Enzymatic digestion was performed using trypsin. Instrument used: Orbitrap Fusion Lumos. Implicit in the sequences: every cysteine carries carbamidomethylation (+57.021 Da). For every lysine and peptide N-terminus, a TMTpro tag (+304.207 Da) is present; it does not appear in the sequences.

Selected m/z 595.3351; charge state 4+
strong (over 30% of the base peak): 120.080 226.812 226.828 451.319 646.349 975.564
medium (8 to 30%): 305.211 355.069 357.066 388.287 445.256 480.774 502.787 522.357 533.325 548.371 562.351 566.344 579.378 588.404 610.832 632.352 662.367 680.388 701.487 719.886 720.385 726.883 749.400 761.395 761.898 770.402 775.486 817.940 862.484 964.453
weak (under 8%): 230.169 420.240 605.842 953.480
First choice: DIESLLPHNESLFQK (very high, 99%)
PTMs: only the fixed ones
Elemental formula: C95[13C]14H174N22[15N]4O32
Monoisotopic mass: 2377.3139 Da
Intensity explained: 48%
Bond coverage: 10 of 14
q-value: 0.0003
Observed mass: 2377.311 Da
Order taken from the database: P7-E10, L12-F13
Fragment matches: imm. F (120.080), whole tag (305.211), b1 (420.240), y1 (451.319), b2 (533.325), y2-NH3 (562.351), y2 (579.378), b3 (662.367), b10²⁺ (726.883), b4 (749.400), b11-H2O²⁺ (761.395), b11-H2O²⁺+i (761.898), b11²⁺ (770.402), b12-H2O²⁺ (817.940), b5 (862.484), b6 (975.564)